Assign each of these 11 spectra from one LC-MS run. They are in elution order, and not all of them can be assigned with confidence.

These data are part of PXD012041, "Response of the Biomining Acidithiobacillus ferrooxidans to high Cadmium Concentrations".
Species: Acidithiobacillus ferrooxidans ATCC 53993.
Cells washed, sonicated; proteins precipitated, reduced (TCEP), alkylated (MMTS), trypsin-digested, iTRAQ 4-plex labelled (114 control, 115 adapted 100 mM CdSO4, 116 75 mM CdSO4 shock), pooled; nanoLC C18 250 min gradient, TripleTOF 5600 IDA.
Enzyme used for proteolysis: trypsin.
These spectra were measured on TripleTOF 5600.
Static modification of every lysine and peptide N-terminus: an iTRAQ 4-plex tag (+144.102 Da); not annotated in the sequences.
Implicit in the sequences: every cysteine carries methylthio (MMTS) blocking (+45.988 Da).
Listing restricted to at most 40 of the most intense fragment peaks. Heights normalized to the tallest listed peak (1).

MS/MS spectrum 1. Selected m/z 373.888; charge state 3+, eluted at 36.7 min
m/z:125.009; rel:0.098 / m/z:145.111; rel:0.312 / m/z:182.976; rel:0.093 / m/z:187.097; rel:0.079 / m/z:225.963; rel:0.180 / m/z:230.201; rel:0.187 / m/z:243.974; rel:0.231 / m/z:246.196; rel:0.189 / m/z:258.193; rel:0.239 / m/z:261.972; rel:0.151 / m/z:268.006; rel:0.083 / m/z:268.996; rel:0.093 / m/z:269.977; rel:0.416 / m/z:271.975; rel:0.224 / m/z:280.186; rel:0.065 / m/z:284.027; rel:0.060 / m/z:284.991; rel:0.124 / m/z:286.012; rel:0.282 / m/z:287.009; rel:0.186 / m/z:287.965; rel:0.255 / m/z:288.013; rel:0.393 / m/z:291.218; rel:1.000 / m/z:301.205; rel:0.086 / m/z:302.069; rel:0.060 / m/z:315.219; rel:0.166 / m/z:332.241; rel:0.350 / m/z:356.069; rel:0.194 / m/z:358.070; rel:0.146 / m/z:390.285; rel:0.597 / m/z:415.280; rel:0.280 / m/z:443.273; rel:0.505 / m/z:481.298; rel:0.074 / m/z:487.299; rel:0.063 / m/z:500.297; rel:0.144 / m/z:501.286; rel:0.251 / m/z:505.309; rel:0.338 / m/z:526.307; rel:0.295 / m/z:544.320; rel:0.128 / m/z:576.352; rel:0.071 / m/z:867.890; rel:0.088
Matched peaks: 291.218 y_1 +K; 390.285 y_2 +V; 505.309 y_3 +D; 576.352 y_4 +A; 258.193 b_1 +L; 315.219 b_2 +G; 443.273 b_3 +Q; 544.320 b_4 +T; 487.299 y_3-H2O; 526.307 b_4-H2O; 230.201 a_1; 415.280 a_3
Hits:
- LGQTADVK (99%)
Elemental formula: C43[13C]6H86N12[15N]2O15
Share of listed intensity explained: 44%
Residues whose order the peaks leave open: none

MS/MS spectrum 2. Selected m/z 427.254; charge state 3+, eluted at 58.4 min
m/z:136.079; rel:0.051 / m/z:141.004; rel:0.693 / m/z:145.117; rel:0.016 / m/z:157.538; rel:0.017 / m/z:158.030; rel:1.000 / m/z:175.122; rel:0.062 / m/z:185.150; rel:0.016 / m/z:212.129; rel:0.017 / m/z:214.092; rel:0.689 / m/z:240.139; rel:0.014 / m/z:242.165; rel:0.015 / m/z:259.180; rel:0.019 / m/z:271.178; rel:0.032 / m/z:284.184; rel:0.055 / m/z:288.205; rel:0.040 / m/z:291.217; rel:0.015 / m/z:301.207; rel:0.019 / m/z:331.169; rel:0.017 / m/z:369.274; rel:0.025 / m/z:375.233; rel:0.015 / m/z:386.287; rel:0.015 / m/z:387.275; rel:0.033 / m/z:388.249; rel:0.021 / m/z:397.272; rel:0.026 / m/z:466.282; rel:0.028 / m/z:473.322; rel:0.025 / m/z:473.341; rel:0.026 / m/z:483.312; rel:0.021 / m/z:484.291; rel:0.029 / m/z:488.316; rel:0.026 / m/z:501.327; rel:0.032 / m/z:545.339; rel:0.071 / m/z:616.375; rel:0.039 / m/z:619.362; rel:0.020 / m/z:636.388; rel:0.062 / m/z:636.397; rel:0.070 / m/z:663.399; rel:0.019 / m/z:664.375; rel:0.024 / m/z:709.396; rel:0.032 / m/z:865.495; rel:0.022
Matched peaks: 175.122 y_1 +R; 288.205 y_2 +L; 387.275 y_3 +V; 488.316 y_4 +T; 545.339 y_5 +G; 616.375 y_6 +A; 301.207 b_1 +R; 501.327 b_3 +LS; 271.178 y_2-NH3; 397.272 b_2-NH3; 483.312 b_3-H2O; 484.291 b_3-NH3; 242.165 b_3-H2O 2+
Hits:
- RLSYAGTVLR (90%)
Elemental formula: C54[13C]3H98N17[15N]O15
Share of listed intensity explained: 13%
Residues whose order the peaks leave open: L2-S3

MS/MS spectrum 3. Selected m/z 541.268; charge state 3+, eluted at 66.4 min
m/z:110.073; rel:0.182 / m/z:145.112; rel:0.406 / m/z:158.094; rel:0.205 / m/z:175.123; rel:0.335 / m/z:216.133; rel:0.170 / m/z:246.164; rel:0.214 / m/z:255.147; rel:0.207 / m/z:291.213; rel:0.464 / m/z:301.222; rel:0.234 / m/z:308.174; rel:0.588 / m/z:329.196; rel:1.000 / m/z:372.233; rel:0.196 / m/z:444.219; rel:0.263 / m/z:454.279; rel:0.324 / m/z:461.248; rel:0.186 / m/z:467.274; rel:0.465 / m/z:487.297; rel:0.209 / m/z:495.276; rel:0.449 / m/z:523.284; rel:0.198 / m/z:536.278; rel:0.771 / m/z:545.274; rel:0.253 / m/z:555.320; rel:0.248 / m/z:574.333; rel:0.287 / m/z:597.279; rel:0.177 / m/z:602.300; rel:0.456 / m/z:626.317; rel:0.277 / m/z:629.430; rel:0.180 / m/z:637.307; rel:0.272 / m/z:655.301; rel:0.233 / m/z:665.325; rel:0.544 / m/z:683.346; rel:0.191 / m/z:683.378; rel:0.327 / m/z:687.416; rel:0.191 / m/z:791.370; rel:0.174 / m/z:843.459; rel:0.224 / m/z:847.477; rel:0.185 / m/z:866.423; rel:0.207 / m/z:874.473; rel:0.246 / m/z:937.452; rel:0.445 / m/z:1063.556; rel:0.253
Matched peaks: 175.123 y_1 +R; 329.196 y_3 +GP; 444.219 y_4 +D; 545.274 y_5 +T; 602.300 y_6 +G; 308.174 b_1 +Y; 536.278 b_3 +ID; 665.325 b_4 +E; 158.094 y_1-NH3; 255.147 y_2-NH3; 145.112 whole tag
Hits:
- YIDELNQGTDGPR (99%)
Elemental formula: C66[13C]3H108N19[15N]O25
Share of listed intensity explained: 40%
Residues whose order the peaks leave open: I2-D3, L5-Q7, G11-P12

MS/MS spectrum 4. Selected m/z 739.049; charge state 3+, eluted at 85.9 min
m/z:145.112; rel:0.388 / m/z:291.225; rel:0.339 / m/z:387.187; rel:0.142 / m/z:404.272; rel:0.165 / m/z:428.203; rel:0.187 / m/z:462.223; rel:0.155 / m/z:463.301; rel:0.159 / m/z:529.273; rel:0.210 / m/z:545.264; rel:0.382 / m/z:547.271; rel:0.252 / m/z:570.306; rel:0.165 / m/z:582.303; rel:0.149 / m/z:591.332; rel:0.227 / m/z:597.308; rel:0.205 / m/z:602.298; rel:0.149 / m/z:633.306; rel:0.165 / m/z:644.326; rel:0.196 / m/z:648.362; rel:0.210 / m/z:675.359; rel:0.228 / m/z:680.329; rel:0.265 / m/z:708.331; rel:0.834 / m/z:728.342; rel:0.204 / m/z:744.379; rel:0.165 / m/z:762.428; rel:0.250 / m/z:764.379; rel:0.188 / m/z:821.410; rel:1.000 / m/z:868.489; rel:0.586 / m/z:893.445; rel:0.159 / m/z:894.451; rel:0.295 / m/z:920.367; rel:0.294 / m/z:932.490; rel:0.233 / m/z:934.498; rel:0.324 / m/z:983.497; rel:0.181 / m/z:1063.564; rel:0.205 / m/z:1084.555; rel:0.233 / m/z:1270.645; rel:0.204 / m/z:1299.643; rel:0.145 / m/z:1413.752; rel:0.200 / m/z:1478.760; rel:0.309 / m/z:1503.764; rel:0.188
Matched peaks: 463.301 y_3 +TAK; 762.428 y_6 +NGQ; 545.264 b_4; 708.331 b_5 +Y; 821.410 b_6 +L; 934.498 b_7 +I; 1063.564 b_8 +E; 983.497 y_17-H2O 2+
Hits:
- SPSEYLIEGTTMNGQTAK (90%)
Elemental formula: C89[13C]6H155N23[15N]2O33S
Share of listed intensity explained: 32%
Residues whose order the peaks leave open: S1-E4, G9-M12, N13-Q15, T16-K18

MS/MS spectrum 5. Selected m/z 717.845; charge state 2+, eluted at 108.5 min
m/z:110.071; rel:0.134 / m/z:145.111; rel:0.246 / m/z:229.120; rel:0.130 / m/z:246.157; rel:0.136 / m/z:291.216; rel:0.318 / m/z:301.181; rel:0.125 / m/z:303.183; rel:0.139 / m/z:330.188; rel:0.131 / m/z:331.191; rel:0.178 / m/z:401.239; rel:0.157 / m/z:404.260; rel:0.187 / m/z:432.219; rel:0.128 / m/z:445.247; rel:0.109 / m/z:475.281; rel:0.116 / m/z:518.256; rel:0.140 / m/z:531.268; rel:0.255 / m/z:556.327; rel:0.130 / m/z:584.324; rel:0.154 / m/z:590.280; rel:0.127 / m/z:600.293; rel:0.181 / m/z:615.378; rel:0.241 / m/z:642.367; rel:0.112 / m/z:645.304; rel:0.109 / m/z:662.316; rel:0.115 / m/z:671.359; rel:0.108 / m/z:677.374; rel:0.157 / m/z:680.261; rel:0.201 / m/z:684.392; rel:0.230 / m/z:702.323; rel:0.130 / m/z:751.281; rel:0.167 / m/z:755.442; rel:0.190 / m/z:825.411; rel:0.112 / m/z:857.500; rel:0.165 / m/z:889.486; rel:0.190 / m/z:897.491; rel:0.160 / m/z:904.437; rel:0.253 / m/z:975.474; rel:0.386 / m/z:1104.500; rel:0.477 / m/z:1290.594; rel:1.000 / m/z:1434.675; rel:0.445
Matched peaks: 246.157 y_2 +AR; 684.392 y_6; 755.442 y_7 +A; 904.437 y_8 +C; 975.474 y_9 +A; 1104.500 y_10 +E; 331.191 b_1 +W; 531.268 b_3 +EA; 680.261 b_4 +C
Hits:
- WEACAPVIEAR (99%)
Elemental formula: C60[13C]3H99N16[15N]O17S2
Share of listed intensity explained: 28%
Residues whose order the peaks leave open: P6-E9, A10-R11

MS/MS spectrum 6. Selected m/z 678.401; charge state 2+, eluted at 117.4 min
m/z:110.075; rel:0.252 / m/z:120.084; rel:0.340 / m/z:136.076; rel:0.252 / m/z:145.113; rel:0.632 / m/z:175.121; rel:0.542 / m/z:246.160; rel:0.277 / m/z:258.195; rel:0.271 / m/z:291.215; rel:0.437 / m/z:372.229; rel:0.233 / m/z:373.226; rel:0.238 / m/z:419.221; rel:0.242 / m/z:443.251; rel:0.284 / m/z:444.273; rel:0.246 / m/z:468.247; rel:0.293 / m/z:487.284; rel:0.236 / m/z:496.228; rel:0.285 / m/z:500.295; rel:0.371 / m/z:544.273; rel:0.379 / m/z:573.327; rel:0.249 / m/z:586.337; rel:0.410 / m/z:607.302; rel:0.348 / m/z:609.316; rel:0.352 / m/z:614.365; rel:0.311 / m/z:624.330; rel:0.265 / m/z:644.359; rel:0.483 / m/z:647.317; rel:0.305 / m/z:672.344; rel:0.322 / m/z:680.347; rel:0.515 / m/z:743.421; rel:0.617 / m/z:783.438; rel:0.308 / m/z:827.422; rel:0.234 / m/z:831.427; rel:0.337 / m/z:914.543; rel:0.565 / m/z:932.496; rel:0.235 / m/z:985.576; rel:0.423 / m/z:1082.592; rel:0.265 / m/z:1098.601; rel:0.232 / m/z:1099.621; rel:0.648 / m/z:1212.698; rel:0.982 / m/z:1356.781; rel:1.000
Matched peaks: 175.121 y_1 +R; 573.327 y_5; 258.195 b_1 +L; 372.229 b_2 +N; 500.295 b_4 +AG
Hits:
- LNAGLVALGLDR (75%)
- LNQLGLTLSPR (15%)
The fragments do not clearly separate these candidates.

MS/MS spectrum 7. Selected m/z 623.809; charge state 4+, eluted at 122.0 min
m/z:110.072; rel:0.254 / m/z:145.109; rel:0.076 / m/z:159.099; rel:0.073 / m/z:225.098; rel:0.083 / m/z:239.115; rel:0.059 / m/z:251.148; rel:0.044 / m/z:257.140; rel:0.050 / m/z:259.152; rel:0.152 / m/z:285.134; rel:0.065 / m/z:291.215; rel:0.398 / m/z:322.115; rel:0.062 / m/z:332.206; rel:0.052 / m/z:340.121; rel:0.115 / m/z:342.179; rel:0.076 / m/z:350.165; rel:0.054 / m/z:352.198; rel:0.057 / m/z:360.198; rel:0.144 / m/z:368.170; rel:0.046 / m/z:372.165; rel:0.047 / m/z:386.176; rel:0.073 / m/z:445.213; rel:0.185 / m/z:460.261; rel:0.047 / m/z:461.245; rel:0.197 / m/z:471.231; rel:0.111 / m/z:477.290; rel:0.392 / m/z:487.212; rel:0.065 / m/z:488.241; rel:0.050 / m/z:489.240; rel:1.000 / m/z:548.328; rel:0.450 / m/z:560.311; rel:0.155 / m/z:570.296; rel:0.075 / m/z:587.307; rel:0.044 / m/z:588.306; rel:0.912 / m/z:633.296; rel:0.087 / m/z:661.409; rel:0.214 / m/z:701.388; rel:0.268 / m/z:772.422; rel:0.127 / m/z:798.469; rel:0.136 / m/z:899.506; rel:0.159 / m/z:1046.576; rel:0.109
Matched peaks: 291.215 y_1 +K; 477.290 y_2 +W; 548.328 y_3 +A; 661.409 y_4 +L; 798.469 y_5 +H; 899.506 y_6 +T; 1046.576 y_7 +F; 259.152 b_1 +N; 360.198 b_2 +T; 489.240 b_3 +E; 588.306 b_4 +V; 701.388 b_5 +I; 772.422 b_6 +A; 460.261 y_2-NH3; 471.231 b_3-H2O; 570.296 b_4-H2O; 332.206 a_2; 461.245 a_3; 560.311 a_4; 225.098 int SH; 251.148 int HL; 285.134 int HF; 322.115 int DSH-H2O; 340.121 int DSH; 368.170 int HFT-H2O; 372.165 int SHF; 386.176 int HFT; 110.072 imm H; 145.109 whole tag
Hits:
- NTEVIACSVDSHFTHLAWK (99%)
Elemental formula: C105[13C]6H170N28[15N]2O31S2
Share of listed intensity explained: 88%
Residues whose order the peaks leave open: C7-H12

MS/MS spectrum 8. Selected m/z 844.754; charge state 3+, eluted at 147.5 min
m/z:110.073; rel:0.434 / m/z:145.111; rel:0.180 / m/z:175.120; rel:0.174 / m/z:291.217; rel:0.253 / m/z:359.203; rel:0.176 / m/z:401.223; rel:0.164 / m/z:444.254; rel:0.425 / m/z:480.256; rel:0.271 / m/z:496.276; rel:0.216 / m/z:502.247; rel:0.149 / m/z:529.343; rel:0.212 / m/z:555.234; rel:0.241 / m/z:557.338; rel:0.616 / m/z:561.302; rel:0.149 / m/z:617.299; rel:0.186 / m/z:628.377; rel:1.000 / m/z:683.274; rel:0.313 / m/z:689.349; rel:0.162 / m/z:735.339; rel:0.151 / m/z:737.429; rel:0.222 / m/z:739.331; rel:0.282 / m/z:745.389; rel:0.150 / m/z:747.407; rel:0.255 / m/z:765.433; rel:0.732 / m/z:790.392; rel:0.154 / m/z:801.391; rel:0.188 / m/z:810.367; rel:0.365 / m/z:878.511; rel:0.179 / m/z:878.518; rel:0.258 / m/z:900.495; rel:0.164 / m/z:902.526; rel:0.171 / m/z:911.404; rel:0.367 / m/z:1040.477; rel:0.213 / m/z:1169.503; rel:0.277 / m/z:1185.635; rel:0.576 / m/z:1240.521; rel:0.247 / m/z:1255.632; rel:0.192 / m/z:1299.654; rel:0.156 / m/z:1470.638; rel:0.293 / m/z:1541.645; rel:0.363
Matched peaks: 175.120 y_1 +R; 480.256 y_4 +FTG; 739.331 y_7 +SGD; 810.367 y_8 +A; 911.404 y_9 +T; 1040.477 y_10 +E; 1169.503 y_11 +E; 1240.521 y_12 +A; 1470.638 y_14 +TE; 1541.645 y_15 +A; 444.254 b_3 +ELG; 557.338 b_4 +I; 628.377 b_5 +A; 765.433 b_6 +H; 878.518 b_7 +L; 529.343 a_4; 110.073 imm H
Hits:
- ELGIAHLLATEAEETASGDFTGR (99%)
Elemental formula: C106[13C]3H174N29[15N]O39
Share of listed intensity explained: 58%
Residues whose order the peaks leave open: E1-G3, T10-E11, S17-D19, F20-G22

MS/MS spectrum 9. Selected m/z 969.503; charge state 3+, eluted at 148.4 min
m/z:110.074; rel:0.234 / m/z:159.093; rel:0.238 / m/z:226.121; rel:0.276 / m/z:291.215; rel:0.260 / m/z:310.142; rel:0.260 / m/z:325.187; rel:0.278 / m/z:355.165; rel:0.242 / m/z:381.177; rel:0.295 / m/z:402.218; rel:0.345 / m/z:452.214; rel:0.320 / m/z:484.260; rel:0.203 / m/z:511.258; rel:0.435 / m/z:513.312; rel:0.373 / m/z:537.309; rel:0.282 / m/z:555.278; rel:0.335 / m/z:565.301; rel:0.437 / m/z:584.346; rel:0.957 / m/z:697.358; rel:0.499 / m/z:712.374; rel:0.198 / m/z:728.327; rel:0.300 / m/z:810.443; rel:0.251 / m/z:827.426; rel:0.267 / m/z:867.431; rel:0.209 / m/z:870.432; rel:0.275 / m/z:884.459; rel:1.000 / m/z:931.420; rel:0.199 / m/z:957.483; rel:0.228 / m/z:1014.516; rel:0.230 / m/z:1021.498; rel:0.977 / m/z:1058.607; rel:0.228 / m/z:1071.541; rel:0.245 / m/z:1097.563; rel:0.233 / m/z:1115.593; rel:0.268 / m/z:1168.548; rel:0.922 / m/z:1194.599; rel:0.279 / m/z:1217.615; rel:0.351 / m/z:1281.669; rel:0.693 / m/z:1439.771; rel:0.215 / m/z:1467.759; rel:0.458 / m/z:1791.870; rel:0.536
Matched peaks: 513.312 y_5; 584.346 y_6 +A; 827.426 y_8 +QD; 884.459 y_9 +G; 1021.498 y_10 +H; 511.258 y_10 2+; 1281.669 y_12 +IF; 1467.759 y_13 +W; 555.278 b_4; 697.358 b_6 +AA; 810.443 b_7 +L; 1014.516 b_9 +FG; 1115.593 b_10 +T; 1439.771 b_14; 867.431 y_9-NH3; 1097.563 b_10-H2O; 1194.599 b_11-H2O; 325.187 int PGAV; 381.177 int PPDA; 452.214 int PPDAA; 110.074 imm H; 159.093 imm W
Hits:
- TPPDAALFGTPGAVWIFHGQDAPVAAR (90%)
Elemental formula: C132[13C]3H200N35[15N]O36
Share of listed intensity explained: 61%
Residues whose order the peaks leave open: T1-D4, F8-G9, P11-V14, I16-F17, Q20-D21, P23-R27

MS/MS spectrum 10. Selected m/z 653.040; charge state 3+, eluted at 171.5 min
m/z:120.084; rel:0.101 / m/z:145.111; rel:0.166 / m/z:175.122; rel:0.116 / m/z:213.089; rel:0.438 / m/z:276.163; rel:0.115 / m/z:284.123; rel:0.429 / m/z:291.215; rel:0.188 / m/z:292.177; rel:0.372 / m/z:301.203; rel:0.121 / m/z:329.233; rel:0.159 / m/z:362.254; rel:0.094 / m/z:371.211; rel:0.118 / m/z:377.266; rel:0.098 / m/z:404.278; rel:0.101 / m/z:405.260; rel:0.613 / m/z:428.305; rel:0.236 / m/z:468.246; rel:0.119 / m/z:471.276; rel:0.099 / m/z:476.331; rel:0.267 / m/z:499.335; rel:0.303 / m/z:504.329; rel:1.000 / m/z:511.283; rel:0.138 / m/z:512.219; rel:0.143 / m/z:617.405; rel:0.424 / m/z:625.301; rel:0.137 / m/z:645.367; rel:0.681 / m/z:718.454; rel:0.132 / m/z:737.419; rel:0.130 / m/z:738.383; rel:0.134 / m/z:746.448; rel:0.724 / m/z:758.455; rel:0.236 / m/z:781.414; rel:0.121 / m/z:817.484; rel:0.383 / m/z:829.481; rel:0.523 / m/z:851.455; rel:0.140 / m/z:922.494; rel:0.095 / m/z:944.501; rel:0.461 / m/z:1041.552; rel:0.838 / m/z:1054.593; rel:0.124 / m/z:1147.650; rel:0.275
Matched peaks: 175.122 y_1 +R; 276.163 y_2 +T; 645.367 y_6; 758.455 y_7 +L; 829.481 y_8 +A; 944.501 y_9 +D; 1041.552 y_10 +P; 292.177 b_1 +F; 405.260 b_2 +L; 504.329 b_3 +V; 617.405 b_4 +L; 746.448 b_5 +E; 817.484 b_6 +A; 371.211 y_7-NH3 2+; 377.266 a_2; 476.331 a_3; 718.454 a_5; 284.123 int PDA; 120.084 imm F
Hits:
- FLVLEAVPDALAANITR (99%)
Elemental formula: C87[13C]3H149N22[15N]O25
Share of listed intensity explained: 69%
Residues whose order the peaks leave open: A12-I15

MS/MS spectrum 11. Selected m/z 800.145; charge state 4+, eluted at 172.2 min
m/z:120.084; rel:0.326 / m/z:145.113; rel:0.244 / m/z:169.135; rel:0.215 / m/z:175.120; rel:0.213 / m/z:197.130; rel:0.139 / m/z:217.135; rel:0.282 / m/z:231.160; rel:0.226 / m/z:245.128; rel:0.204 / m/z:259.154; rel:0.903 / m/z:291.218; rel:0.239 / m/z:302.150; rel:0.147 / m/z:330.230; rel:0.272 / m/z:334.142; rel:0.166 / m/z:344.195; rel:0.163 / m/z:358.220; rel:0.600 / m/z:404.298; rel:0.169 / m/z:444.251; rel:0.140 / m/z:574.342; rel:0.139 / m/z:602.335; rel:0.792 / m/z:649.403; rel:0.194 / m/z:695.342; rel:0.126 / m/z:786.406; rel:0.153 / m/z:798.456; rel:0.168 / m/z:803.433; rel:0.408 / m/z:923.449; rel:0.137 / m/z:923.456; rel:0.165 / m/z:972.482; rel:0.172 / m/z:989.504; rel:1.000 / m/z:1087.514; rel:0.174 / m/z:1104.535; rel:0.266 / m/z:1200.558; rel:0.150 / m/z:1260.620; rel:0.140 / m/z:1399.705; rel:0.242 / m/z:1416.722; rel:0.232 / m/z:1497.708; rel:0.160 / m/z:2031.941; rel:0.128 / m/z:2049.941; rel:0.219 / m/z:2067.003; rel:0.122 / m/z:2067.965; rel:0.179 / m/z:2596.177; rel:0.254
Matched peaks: 175.120 y_1 +R; 803.433 y_7; 989.504 y_8 +W; 1104.535 y_9 +D; 1260.620 y_10 +R; 1416.722 y_11 +R; 2067.003 y_17; 1200.558 y_20 2+ +FAD; 2596.177 y_22 +PV; 259.154 b_1 +N; 358.220 b_2 +V; 602.335 b_4 +PF; 798.456 b_6 +PV; 786.406 y_7-NH3; 972.482 y_8-NH3; 1087.514 y_9-NH3; 1399.705 y_11-NH3; 2049.941 y_17-NH3; 231.160 a_1; 330.230 a_2; 574.342 a_4; 245.128 int PF; 302.150 int PGF; 344.195 int VPF; 120.084 imm F
Hits:
- NVPFPVFADAMFADDRRDWPGFVVER (90%)
Elemental formula: C145[13C]3H213N38[15N]O39S
Share of listed intensity explained: 74%
Residues whose order the peaks leave open: P3-F4, P5-V6, F7-D9, A10-D15, P20-E25